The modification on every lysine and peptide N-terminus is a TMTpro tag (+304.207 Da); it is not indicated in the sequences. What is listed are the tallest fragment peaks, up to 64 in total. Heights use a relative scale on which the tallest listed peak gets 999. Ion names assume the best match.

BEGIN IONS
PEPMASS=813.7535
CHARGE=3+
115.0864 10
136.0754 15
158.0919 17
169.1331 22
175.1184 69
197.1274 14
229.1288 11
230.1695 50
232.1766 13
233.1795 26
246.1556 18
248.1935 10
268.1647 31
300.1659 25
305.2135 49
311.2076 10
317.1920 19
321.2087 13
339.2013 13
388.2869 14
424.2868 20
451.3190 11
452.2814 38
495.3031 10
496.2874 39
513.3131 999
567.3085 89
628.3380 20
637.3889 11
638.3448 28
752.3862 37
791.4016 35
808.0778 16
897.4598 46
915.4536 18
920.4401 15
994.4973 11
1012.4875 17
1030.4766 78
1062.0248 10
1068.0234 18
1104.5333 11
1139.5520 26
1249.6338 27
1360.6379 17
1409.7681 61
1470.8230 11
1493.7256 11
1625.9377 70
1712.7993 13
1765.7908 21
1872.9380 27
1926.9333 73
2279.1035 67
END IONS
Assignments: 136.0754 immonium Y | 158.0919 y1-NH3 | 169.1331 internal-PV-CO | 175.1184 y1 | 197.1274 internal-PV | 229.1288 y2-NH3 | 246.1556 y2 | 268.1647 internal-PVA | 300.1659 y3-NH3 | 305.2135 whole tag | 317.1920 y3 | 339.2013 internal-PVAA | 424.2868 a1 | 452.2814 b1 | 496.2874 y5-NH3 | 513.3131 y5 | 567.3085 b2 | 628.3380 y6 | 638.3448 b3 | 752.3862 b4 | 791.4016 y7 | 808.0778 parent-NH3³⁺ | 915.4536 b5 | 920.4401 y8 | 1012.4875 b12²⁺ | 1030.4766 b6 | 1062.0248 b13²⁺ | 1409.7681 y10 | 1872.9380 y14 | 1926.9333 b11
Interpretation: FDANYDGKEYDPVAAR
Confidence: high
Alternative assignments: none close
Mods: only the fixed ones
Formula: C97[13C]14H165N23[15N]4O34
Theoretical neutral mass: 2438.2363 Da
Precursor error: +1.0 ppm
Intensity explained: 78%
Bonds covered: 14 of 15
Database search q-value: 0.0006
Source protein: Microtubule-associated protein RP/EB family member 1 (Mapre1, Q61166)
Position in protein: 115-130
Neutral mass: 2438.239 Da
Order taken from the database: G7-K8

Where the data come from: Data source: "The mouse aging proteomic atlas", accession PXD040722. organism=Mus musculus. Conditions of this sample: strain: C57BL/6J; genotype: wild type; mixed in run: ages 6, 15, 24 and 30 months. The sample was digested using trypsin. The instrument used was Orbitrap Fusion Lumos.